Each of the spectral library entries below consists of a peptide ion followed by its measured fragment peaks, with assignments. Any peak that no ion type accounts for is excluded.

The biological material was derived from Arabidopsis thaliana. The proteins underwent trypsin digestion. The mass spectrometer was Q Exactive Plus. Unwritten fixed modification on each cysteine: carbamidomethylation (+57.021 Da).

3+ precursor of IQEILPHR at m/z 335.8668
101.07/2.5 = imm. Q, 102.06/2.3 = imm. E, 110.07/7.3 = imm. H,
158.09/3.0 = y1-NH3, 175.12/41.1 = y1, 199.18/6.8 = IL-CO internal,
205.12/10.0 = y3^2, 211.14/1.2 = LP internal, 225.12/6.5 = b2-NH3,
227.18/1.5 = IL internal, 230.11/5.5 = QE-CO internal, 235.12/6.2 = PH internal,
240.10/7.9 = QE-H2O internal, 242.15/11.3 = b2, 258.11/7.2 = QE internal,
294.17/1.3 = y2-H2O, 295.15/2.9 = y2-NH3, 312.18/11.7 = y2,
353.18/3.9 = b3-H2O, 354.16/6.9 = b3-NH3, 371.19/17.4 = b3,
391.22/2.9 = y3-H2O, 392.20/8.3 = y3-NH3, 409.23/100.0 = y3,
437.75/5.1 = y7-H2O^2, 466.27/1.3 = b4-H2O, 522.31/22.1 = y4,
635.40/15.1 = y5, 764.44/2.4 = y6
Estimated probability: 98%

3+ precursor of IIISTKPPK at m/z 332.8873
129.10/83.6 = y1-H2O, 130.09/42.5 = y1-NH3, 147.11/100.0 = y1,
199.18/47.4 = a2, 227.18/7.1 = b2, 244.17/7.6 = y2,
341.22/47.2 = y3, 657.39/34.3 = y6, 770.47/6.5 = y7
Estimated probability: 90%